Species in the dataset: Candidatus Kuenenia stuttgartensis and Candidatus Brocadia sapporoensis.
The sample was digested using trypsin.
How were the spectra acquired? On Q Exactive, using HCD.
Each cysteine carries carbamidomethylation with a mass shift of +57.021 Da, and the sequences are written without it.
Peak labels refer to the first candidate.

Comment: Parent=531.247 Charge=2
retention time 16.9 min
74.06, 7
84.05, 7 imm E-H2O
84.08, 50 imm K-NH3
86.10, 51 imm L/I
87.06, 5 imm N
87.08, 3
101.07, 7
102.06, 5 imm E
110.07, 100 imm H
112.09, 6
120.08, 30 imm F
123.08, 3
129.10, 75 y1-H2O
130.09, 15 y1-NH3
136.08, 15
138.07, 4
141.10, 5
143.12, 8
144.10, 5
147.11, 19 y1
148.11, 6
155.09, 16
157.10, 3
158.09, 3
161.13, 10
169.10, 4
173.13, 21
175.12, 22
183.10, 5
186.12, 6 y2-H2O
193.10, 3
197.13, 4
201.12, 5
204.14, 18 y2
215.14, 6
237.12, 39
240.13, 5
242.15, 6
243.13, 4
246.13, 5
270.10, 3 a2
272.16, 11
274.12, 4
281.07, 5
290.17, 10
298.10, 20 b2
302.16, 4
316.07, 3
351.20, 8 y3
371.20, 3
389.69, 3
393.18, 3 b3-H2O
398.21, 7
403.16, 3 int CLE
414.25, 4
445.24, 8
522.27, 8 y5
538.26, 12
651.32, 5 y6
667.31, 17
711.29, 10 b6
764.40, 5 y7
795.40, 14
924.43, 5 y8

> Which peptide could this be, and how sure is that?
HCLEGNFGK
Match probability: 99%

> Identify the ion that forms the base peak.
The peak at m/z 110.07 is assigned to imm H, which represents the immonium ion of histidine.

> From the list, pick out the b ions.
b2 and b6.

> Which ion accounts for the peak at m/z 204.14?
m/z 204.14 represents y2, namely the last 2 residues (GK), charge 1+.